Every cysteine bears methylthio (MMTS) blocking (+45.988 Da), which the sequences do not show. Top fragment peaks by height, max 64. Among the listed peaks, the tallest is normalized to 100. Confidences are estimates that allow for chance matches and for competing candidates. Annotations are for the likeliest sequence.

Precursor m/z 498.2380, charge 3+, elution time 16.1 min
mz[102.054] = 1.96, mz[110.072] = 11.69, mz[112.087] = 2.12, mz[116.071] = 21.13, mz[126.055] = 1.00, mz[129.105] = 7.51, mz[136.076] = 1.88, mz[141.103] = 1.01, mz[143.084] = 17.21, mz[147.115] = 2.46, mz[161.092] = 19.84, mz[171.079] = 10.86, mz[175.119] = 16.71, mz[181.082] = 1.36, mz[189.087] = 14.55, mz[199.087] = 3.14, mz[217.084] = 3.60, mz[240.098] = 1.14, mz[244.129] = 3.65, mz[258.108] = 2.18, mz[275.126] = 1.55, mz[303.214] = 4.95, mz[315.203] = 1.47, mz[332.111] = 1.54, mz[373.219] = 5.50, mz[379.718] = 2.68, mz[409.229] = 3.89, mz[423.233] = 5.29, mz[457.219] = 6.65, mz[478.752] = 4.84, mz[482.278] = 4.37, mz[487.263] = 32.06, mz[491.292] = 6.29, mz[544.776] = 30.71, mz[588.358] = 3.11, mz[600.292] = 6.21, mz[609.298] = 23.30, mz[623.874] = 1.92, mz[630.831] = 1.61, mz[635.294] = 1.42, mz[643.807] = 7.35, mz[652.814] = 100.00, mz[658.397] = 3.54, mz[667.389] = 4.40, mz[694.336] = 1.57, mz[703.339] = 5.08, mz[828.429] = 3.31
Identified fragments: imm E at 102.054; imm R-NH3 at 112.087; a2 at 161.092; b2-H2O at 171.079; y1 at 175.119; b2 at 189.087; internal SE at 217.084; b3-H2O at 258.108; internal SED at 332.111; y3 at 373.219; y6^2 at 379.718; y7^2 at 423.233; y8-NH3^2 at 478.752; y8^2 at 487.263; y9^2 at 544.776; y10-H2O^2 at 600.292; y10^2 at 609.298; y11-H2O^2 at 643.807; y11^2 at 652.814; y12-H2O^2 at 694.336; y12^2 at 703.339; y7-NH3 at 828.429
Match: STSEDQSTQRPTR (confident)
Mods: none
Chemical formula: C57H97N21O26
Intensity explained: 72%
Backbone bonds with an ion: 9 of 12
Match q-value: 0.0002
Measured neutral mass: 1491.692 Da
Residues the ladder does not order: T8-R10, P11-T12

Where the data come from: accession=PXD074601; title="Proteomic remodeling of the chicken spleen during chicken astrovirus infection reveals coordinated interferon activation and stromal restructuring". The sample derives from Gallus gallus. The study asks how chicken astrovirus infection, linked to white chick syndrome, changes the spleen proteome. Twenty-one-day-old specific-pathogen-free White Leghorn chickens were orally infected with the virus or given PBS, and spleens taken 4 days later were compared by label-free quantitative proteomics and integrated with earlier RNA-seq data. Recorded for this sample: strain: specific-pathogen-free White Leghorn; material: spleen; time: 4 days post-infection. Digestion of the proteins employed trypsin. The peptides were measured on Q Exactive.